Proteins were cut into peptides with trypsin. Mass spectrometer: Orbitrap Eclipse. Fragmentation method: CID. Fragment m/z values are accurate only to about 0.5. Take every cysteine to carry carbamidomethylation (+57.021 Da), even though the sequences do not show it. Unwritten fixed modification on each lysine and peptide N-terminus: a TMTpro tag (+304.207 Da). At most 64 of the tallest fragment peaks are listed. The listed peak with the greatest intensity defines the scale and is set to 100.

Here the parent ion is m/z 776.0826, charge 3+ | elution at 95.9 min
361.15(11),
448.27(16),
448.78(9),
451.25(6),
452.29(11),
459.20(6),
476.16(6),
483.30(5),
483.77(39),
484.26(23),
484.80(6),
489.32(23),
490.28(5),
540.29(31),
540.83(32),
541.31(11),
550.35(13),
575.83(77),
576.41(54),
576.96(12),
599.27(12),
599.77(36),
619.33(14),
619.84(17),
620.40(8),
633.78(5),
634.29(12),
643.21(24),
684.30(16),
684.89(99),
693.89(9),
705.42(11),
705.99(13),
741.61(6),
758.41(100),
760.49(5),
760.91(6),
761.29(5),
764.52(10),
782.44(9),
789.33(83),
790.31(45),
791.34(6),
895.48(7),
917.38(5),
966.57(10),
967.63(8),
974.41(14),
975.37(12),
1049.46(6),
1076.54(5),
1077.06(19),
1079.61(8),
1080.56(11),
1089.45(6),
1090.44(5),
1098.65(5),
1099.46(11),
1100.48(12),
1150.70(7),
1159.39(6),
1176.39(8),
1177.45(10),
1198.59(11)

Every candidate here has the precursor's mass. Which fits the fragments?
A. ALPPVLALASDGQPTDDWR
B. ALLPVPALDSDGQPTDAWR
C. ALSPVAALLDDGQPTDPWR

It is A, ALPPVLALASDGQPTDDWR. Matched ions (b and y): 14 for A, 6 for B and 3 for C.

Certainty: 99%
Fragment matches: 789.33 (y6), 575.83 (b9++), 790.31 (y6 isotope), 483.77 (b7++), 489.32 (b2), 1077.06 (b18++), 619.84 (b10++), 974.41 (y8), 361.15 (y2), 705.42 (b12++), 764.52 (b5-H2O or y14-NH3++), 966.57 (b7), 782.44 (b5), 1176.39 (y10), 967.63 (b7 isotope), 1079.61 (b8), 895.48 (b6), 1150.70 (b9), 1089.45 (y9), 476.16 (y3), 490.28 (b2 isotope), 917.38 (y7), 760.49 (b13-H2O++), 1090.44 (y9 isotope)